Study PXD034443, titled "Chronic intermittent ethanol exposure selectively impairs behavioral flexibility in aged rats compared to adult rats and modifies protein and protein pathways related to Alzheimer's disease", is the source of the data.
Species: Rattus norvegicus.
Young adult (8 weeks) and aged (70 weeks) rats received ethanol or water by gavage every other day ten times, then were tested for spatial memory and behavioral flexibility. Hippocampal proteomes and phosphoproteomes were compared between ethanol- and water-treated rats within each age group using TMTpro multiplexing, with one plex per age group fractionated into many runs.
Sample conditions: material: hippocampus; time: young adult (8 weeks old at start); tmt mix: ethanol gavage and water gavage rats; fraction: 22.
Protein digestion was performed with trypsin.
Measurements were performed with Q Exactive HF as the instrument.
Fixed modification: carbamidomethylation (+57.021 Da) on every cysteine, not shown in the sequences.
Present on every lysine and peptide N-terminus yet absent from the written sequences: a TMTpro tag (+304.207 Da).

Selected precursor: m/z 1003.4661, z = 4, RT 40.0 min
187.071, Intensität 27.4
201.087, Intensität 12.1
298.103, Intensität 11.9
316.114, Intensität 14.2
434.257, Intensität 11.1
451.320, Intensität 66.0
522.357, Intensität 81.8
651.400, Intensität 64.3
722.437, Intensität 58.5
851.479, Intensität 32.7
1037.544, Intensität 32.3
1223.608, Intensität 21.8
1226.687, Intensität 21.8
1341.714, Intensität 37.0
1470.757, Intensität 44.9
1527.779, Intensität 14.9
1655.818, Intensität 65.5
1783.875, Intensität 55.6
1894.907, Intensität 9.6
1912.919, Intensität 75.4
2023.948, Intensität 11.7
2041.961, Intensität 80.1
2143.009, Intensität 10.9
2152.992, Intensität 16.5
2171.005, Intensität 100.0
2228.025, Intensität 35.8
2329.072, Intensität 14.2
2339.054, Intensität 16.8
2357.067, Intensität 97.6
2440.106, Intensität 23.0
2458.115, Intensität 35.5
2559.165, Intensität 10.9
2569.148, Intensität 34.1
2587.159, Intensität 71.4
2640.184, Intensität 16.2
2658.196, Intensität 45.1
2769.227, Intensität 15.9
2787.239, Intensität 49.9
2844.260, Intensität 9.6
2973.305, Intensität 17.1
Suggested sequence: EGSSEKDEGEQEEEGETEAEGEGEEAEAK
Estimated confidence: probable, 90%
Mods: only the fixed ones | Elemental formula: C144[13C]21H259N35[15N]6O73 | Error: +0.3 ppm | Intensity explained: 35% | Bond coverage: 12 of 28 | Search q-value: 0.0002 | Protein: Neurofilament medium polypeptide (Nefm, P12839) | Residues: 548-576 | Neutral mass: 4009.835 Da | Order taken from the database: G2-K6, E10-E20, G21-E22, G23-E24
What each peak is:
298.103	EGE-H2O internal
316.114	EGE internal
434.257	b1
451.320	y1
522.357	y2
651.400	y3
722.437	y4
851.479	y5
1037.544	y7
1223.608	y9
1226.687	b6
1341.714	b7
1470.757	b8
1527.779	b9